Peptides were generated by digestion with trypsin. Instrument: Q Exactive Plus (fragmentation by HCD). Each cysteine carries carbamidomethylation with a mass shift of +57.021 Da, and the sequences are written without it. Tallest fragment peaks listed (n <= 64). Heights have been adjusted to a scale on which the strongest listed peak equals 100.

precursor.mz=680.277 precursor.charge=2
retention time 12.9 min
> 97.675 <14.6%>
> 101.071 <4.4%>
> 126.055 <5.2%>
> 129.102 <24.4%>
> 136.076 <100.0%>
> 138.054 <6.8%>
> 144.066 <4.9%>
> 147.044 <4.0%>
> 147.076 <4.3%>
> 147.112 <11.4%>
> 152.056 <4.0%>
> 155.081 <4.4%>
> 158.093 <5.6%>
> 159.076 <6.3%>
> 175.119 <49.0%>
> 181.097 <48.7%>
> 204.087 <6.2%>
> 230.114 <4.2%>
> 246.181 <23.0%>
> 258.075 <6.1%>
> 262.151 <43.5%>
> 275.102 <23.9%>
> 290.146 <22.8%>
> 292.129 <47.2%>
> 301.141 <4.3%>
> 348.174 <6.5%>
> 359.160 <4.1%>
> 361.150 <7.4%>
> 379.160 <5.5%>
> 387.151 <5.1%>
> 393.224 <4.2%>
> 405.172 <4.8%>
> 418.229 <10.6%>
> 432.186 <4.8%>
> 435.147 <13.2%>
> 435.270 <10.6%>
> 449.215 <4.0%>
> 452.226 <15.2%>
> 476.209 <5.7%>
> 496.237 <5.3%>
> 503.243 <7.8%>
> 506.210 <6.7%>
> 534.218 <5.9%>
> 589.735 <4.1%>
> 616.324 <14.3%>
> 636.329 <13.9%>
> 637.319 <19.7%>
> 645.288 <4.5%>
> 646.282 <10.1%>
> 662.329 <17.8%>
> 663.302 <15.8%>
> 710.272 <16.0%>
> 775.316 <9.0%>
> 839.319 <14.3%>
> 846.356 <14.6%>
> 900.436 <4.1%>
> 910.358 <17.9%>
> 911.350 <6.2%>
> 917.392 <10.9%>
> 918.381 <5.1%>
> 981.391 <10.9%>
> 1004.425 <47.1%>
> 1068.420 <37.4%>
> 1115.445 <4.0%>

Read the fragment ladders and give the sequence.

Precursor neutral mass is 1358.539 Da (m/z 680.277, charge state 2+).

y ladder, starting at 19.018 for water plus a proton, read from the C-terminus:
y1 175.119: +156.101 = R
y2 290.146: +115.027 = D
y3 405.172: +115.026 = D
y4 476.209: +71.037 = A
y6 710.272: +234.063 = tentatively M(+15.99) + S, order unknown
y7 839.319: +129.047 = E
y8 910.358: +71.039 = A
y9 981.391: +71.033 = A
y10 1068.420: +87.029 = S
Remaining mass between the last y ion and MH+: 291.13 = tentatively Q + Y, order unknown

b ions: N-terminus first, starting mass one proton (1.007):
b2 292.129: +291.122 = tentatively Q + Y, order unknown
b3 379.160: +87.031 = S

So far the sequence reads <291.122>SAAE<234.063>ADDR, with masses in place of the unread parts.

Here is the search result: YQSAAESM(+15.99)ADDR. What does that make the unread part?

YQ accounts for the 291.122 gap (calc. 291.122).
SM(+15.99) accounts for the 234.063 gap (calc. 234.067).
Its calculated mass is 1358.541 Da, and the precursor gives 1358.539.

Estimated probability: 99%
Fragment ions: 101.071 is imm. Q | 136.076 is imm. Y | 158.093 is y1-NH3 | 159.076 is int SA | 175.119 is y1 | 230.114 is int SAA | 275.102 is b2-NH3 | 290.146 is y2 | 292.129 is b2 | 361.150 is b3-H2O | 379.160 is b3 | 405.172 is y3 | 432.186 is b4-H2O | 476.209 is y4 | 589.735 is y11-H2O++ | 646.282 is y6-CH4SO | 710.272 is y6 | 775.316 is y7-CH4SO | 839.319 is y7 | 846.356 is y8-CH4SO | 910.358 is y8 | 917.392 is y9-CH4SO | 981.391 is y9 | 1004.425 is y10-CH4SO | 1068.420 is y10